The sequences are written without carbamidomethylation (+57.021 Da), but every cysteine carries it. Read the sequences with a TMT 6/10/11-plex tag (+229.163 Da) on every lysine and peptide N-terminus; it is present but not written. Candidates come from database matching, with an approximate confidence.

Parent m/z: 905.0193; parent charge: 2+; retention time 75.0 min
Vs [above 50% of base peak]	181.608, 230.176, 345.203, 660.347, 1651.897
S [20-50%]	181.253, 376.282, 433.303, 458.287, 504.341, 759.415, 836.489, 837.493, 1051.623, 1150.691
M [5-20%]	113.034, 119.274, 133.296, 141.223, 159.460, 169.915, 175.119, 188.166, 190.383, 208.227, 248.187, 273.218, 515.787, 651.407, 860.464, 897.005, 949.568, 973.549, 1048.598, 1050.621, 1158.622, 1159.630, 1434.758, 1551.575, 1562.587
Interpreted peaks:
ion	m/z
y_1	376.28
y_2	433.30
y_3	504.34
y_4	651.41
y_6	836.49
y_7	949.57
y_8	1050.62
b_1	345.20
b_2	458.29
b_4	660.35
b_5	759.42
b_6	860.46
b_7	973.55
b_9	1158.62
y_6 isotope	837.49
b_9 isotope	1159.63
ID: DLSDVTLGQFAGK
Assignment confidence: secure
Modifications: only the fixed ones; Chemical formula: C75[13C]8H135N17[15N]2O25; Calculated mass: 1808.0086 Da; Precursor mass error: +8.6 ppm; Intensity explained: 47%; Cleavages seen: 10 of 12; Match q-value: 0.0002; Protein match: Thiol peroxidase (tpx, P0A864); Position in protein: 34-46; Taxon: Escherichia coli; Neutral mass: 1808.024 Da; Residues the ladder does not order: S3-D4, G8-Q9

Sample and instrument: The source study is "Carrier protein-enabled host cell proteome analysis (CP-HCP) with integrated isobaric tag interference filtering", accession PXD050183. The sample derives from Escherichia coli. Digestion: trypsin. The instrument was Orbitrap Fusion, and the fragmentation method was HCD.